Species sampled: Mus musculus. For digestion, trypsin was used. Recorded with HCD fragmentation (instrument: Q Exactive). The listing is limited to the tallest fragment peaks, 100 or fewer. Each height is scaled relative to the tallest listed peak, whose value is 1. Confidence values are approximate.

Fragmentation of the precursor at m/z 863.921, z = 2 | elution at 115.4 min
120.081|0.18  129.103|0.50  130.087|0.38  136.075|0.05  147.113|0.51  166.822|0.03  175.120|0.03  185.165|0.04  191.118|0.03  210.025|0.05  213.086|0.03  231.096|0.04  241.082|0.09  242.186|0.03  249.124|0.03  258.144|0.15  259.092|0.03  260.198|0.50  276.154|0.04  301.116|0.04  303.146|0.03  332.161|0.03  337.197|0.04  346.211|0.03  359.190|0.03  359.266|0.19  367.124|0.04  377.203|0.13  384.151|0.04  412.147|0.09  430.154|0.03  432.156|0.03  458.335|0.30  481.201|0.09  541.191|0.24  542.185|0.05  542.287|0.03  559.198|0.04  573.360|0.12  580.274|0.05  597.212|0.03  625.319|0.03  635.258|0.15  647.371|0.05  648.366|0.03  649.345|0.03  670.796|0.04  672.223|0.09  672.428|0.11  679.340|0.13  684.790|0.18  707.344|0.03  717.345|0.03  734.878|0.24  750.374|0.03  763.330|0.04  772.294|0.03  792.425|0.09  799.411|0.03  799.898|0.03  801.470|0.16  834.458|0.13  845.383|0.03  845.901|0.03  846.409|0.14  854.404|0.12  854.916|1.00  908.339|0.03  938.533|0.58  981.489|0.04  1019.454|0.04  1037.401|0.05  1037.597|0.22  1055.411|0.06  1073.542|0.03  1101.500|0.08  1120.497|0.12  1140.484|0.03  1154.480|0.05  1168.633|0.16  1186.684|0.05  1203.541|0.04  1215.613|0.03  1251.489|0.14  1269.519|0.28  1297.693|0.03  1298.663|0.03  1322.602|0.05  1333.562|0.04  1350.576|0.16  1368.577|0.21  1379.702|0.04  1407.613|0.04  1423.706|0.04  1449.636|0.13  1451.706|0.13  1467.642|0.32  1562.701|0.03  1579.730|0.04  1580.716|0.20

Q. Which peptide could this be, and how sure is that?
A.
  EEGNEMVHEVDVVIK (99%)

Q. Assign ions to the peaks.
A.
147.113  y(1)
260.198  y(2)
359.266  y(3)
458.335  y(4)
573.360  y(5)
672.428  y(6)
801.470  y(7)
938.533  y(8)
1037.597  y(9)
1168.633  y(10)
1297.693  y(11)
649.345  y(11)++
734.878  y(13)++
259.092  b(2)
430.154  b(4)
559.198  b(5)
1055.411  b(9)
1154.480  b(10)
1269.519  b(11)
635.258  b(11)++
1368.577  b(12)
684.790  b(12)++
1467.642  b(13)
1580.716  b(14)
129.103  y(1)-H2O
130.087  y(1)-NH3
242.186  y(2)-H2O
1451.706  y(13)-NH3
241.082  b(2)-H2O
412.147  b(4)-H2O
541.191  b(5)-H2O
672.223  b(6)-H2O
1037.401  b(9)-H2O
1251.489  b(11)-H2O
1350.576  b(12)-H2O
1449.636  b(13)-H2O
1562.701  b(14)-H2O
231.096  a(2)
854.916  p-H2O++
301.116  int. EGN
432.156  int. GNEM
481.201  int. HEVD